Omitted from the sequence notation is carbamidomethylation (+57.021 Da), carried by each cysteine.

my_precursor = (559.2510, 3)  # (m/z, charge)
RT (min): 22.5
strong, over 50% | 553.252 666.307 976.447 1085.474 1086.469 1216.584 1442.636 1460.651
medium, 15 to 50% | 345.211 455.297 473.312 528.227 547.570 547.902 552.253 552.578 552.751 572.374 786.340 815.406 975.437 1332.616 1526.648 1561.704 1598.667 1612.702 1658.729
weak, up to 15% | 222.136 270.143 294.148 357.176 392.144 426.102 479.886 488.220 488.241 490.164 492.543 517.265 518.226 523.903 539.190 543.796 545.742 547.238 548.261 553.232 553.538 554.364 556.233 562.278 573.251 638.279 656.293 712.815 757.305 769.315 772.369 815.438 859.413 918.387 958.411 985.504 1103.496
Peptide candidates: {"NTEDLQCY[+79.9663]VKPTK": "99%"}
Mods: phosphorylation on Y8; Calculated monoisotopic mass: 1674.7324 Da; Error: -0.8 ppm; Cleavages seen: 10 of 12; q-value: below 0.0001; Protein match: Protein Jade-3 (JADE3, Q92613); Protein positions: 726-738; Organism: Homo sapiens
Ion assignments: {"345.211": "y3", "357.176": "int. DLQ", "455.297": "y4-H2O", "473.312": "y4", "488.220": "y7^2", "552.253": "y8^2", "552.751": "y8^2 M+1", "553.252": "parent-H2O^3", "554.364": "y5-H2O", "556.233": "b5-NH3", "572.374": "y5", "573.251": "b5", "666.307": "y10^2", "815.406": "y6", "958.411": "y7-NH3", "975.437": "y7", "1085.474": "y8-H2O", "1086.469": "y8-NH3", "1103.496": "y8", "1216.584": "y9", "1442.636": "y11-H2O", "1460.651": "y11", "1561.704": "y12"}

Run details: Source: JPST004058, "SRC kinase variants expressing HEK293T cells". Source organism: Homo sapiens. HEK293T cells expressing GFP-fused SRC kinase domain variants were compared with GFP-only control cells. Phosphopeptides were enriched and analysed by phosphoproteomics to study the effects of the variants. Experimental condition: strain: HEK293T; material: cell lysate; extract: TiO2 phosphopeptide enrichment. Cleaved with trypsin.